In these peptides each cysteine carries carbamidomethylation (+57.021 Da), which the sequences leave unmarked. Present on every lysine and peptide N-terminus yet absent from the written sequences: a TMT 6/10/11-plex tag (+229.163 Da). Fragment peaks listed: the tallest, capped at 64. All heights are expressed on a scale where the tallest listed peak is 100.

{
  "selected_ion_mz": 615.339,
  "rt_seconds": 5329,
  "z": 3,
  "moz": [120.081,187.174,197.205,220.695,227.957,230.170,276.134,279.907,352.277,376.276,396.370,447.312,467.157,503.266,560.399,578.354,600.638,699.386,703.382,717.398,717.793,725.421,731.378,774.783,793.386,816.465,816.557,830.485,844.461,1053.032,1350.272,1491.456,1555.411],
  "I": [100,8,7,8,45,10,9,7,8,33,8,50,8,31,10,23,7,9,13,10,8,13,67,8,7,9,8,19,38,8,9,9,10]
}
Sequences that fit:
* GTDVELFQFMAK (almost certain, 99%)
Mods: only the fixed ones
Chemical formula: C79[13C]8H136N16[15N]2O23S
Monoisotopic mass: 1842.9956 Da
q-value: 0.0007
Protein: Methionine--tRNA ligase, cytoplasmic (MetRS, A1ZBE9)
Location: 535-546
Taxon: Drosophila melanogaster
Interpreted peaks: immonium F = 120.081 | intact tag = 230.170 | internal FQ = 276.134 | y1 = 376.276 | y2 = 447.312 | b3 = 503.266 | y3 = 578.354 | a5 = 703.382 | y4 = 725.421 | b5 = 731.378 | a6 = 816.465 | b6 = 844.461

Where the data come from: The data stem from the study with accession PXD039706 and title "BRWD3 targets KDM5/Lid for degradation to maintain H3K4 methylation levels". The sample derives from Drosophila melanogaster. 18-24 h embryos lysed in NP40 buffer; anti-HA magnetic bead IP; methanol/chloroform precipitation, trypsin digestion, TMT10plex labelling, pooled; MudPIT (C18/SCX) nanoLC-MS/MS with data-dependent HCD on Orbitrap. Enzymatic digestion was performed using trypsin. Spectra were acquired by HCD fragmentation; the instrument was Orbitrap Fusion.